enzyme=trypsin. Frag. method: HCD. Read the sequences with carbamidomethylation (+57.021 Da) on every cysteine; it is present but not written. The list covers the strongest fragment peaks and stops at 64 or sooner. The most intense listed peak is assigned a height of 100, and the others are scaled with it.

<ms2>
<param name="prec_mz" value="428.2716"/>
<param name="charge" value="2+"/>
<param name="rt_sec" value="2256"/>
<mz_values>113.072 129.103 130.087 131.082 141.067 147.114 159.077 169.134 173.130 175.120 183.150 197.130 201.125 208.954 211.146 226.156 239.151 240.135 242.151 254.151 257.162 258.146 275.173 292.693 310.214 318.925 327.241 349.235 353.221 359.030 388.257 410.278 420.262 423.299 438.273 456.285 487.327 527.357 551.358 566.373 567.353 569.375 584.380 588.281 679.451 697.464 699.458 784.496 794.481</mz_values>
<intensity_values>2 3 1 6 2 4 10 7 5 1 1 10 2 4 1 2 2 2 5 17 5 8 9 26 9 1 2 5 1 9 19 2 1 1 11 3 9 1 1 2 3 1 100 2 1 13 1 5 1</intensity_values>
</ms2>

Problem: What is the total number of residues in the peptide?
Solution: A total of 8 residues.

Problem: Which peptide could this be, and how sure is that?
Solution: ASLPVLQK (99%)

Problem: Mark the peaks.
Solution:
y1-H2O+	129.103
y1-NH3+	130.087
a2+	131.082
b2-H2O+	141.067
y1+	147.114
b2+	159.077
internal PV-CO	169.134
internal SL-CO	173.130
internal LP-CO	183.150
internal PV	197.130
internal SL	201.125
internal LP	211.146
internal LQ	242.151
b3-H2O+	254.151
y2-H2O+	257.162
y2-NH3+	258.146
y2+	275.173
y5++	292.693
internal LPV	310.214
y6++	349.235
y3+	388.257
internal LPVL	423.299
internal PVLQ	438.273
y4+	487.327
y5-NH3+	567.353
y5+	584.380
y6+	697.464
y7+	784.496

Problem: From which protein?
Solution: Sialidase-2 (NEU2, Q9Y3R4), residues 2 to 9.

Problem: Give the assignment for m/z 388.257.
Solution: The ion at m/z 388.257 is y3+, corresponding to the last 3 residues (LQK), charge 1+.

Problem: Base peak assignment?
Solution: The peak at m/z 584.380 is the ion y5+, which here means the last 5 residues (PVLQK), charge 1+.